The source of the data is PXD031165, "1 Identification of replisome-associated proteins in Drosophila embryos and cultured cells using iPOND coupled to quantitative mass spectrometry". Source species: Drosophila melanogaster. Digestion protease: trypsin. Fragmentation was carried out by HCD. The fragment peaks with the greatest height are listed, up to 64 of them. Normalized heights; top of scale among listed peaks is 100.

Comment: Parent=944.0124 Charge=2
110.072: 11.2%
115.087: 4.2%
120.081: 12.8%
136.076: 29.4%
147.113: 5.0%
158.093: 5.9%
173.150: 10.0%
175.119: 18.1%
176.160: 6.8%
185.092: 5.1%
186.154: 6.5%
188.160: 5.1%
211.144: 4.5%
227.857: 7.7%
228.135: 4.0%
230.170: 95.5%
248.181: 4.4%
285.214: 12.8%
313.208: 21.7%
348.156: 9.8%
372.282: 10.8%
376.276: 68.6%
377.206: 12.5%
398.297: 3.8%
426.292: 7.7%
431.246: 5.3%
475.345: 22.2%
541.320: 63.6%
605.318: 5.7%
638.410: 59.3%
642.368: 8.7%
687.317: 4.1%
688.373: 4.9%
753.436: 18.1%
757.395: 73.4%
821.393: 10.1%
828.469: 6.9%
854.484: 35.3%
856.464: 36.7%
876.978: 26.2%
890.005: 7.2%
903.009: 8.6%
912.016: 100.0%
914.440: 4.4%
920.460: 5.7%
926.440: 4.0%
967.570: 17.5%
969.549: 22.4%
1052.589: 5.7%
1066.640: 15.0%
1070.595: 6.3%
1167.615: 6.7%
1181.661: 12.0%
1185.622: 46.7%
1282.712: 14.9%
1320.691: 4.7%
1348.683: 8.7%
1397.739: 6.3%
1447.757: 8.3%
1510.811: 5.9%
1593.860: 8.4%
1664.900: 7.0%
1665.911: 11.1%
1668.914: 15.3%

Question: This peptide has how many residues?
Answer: Its length is 12 residues.

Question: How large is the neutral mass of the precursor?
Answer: First m/z − 1.00728, then × 2: 1886.010 Da.

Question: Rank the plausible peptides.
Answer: (+229.16)-M(+15.99)LDTDVITDYVK(+229.16)
Reliability: firm
Other possibilities: none found

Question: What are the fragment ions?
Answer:
  376.276 y1
  475.345 y2
  638.410 y3
  753.436 y4
  854.484 y5
  967.570 y6
  1066.640 y7
  1181.661 y8
  1282.712 y9
  1397.739 y10
  1510.811 y11
  377.206 b1
  605.318 b3
  821.393 b5
  920.460 b6
  426.292 b2-CH4SO
  541.320 b3-CH4SO
  642.368 b4-CH4SO
  757.395 b5-CH4SO
  856.464 b6-CH4SO
  969.549 b7-CH4SO
  1070.595 b8-CH4SO
  1185.622 b9-CH4SO
  1348.683 b10-CH4SO
  1447.757 b11-CH4SO
  912.016 precursor-CH4SO^2
  136.076 Y immonium
  230.170 whole tag

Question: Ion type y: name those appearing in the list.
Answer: y1, y2, y3, y4, y5, y6, y7, y8, y9, y10 and y11.

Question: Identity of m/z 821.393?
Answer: The peak at m/z 821.393 comes from b5, that is, the first 5 residues (MLDTD), charge 1+.

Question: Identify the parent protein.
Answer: Proteasome subunit alpha type-7-1 (Prosalpha4, P22769), residues 221 to 232.

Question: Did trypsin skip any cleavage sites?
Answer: No missed cleavages.